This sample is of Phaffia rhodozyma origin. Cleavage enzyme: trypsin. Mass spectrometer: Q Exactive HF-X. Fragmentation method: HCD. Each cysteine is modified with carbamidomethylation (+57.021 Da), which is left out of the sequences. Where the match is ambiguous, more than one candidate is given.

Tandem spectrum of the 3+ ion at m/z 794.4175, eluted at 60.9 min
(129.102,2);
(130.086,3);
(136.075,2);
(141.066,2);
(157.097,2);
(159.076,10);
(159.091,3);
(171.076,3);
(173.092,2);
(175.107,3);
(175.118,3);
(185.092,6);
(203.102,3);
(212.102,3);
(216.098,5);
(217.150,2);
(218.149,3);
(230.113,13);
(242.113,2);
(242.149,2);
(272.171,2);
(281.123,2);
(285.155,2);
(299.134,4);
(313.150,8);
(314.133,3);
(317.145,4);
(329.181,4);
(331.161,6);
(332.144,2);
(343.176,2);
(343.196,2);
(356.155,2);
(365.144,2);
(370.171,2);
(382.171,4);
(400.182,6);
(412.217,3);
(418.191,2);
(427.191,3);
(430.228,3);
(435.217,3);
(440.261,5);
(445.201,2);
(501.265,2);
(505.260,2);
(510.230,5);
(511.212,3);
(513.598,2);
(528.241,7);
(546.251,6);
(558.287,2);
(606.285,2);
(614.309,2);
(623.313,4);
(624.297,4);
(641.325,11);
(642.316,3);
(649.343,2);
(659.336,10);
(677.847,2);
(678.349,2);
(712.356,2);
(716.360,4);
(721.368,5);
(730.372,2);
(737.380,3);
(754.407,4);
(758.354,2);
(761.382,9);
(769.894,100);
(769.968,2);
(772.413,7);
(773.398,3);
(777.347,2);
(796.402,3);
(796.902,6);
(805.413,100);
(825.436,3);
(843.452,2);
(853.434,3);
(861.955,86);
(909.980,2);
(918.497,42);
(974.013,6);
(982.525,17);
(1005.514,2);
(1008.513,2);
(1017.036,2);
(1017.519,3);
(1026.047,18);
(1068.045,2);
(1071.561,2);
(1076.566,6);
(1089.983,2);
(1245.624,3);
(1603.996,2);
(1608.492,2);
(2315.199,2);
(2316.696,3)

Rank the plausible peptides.
TGATSQLIAPSGQFANSGPRPAPR
Assignment confidence: 99%

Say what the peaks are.
175.118	y1
272.171	y2
440.261	y4
649.343	y12++
677.847	y13++
721.368	y14++
769.894	y15++
805.413	y16++
861.955	y17++
918.497	y18++
982.525	y19++
1026.047	y20++
1076.566	y21++
159.076	b2
230.113	b3
331.161	b4
418.191	b5
546.251	b6
659.336	b7
772.413	b8
843.452	b9
1005.514	y10-NH3
712.356	y14-H2O++
761.382	y15-NH3++
796.402	y16-H2O++
796.902	y16-NH3++
853.434	y17-NH3++
909.980	y18-NH3++
974.013	y19-NH3++
1017.036	y20-H2O++
1017.519	y20-NH3++
1068.045	y21-NH3++
141.066	b2-H2O
212.102	b3-H2O
313.150	b4-H2O
400.182	b5-H2O
528.241	b6-H2O
641.325	b7-H2O
754.407	b8-H2O
157.097	PS-CO internal
173.092	AT internal
185.092	PS internal
216.098	SQ internal
242.113	PSG internal
242.149	QL internal
299.134	TSQ-H2O internal
317.145	TSQ internal
329.181	SQL internal
356.155	NSGP internal
370.171	PSGQ internal
430.228	TSQL internal
678.349	y13++ isotope

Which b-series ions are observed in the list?
b2, b3, b4, b5, b6, b7, b8 and b9.

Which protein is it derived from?
Transcription elongation factor SPT5 (A0A0F7SS46), residues 778 to 801.

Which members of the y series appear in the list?
y1, y2, y4, y12, y13, y14, y15, y16, y17, y18, y19, y20 and y21.